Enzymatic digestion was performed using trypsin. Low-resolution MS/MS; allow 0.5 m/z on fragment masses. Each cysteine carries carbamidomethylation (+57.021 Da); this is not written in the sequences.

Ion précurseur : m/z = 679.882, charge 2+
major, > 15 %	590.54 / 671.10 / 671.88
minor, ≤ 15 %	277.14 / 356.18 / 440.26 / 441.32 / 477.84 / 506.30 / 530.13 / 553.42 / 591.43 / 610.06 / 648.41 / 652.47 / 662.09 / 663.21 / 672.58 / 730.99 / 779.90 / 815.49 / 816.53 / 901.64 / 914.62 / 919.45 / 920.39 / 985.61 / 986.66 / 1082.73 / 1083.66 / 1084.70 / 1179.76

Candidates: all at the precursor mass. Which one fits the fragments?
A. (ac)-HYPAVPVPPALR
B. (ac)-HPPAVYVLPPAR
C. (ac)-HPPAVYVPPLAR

The answer is B. In terms of matched b and y ions, the counts are 7 for A, 11 for B and 9 for C.

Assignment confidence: 90%
Explained peaks:
  277.14 b2+
  356.18 b3-H2O+
  440.26 y4+
  441.32 y4+ isotope
  590.54 y11++
  671.10 precursor-H2O++
  919.45 b8+
  920.39 b8+ isotope
  985.61 y9+
  986.66 y9+ isotope
  1082.73 y10+
  1083.66 y10+ isotope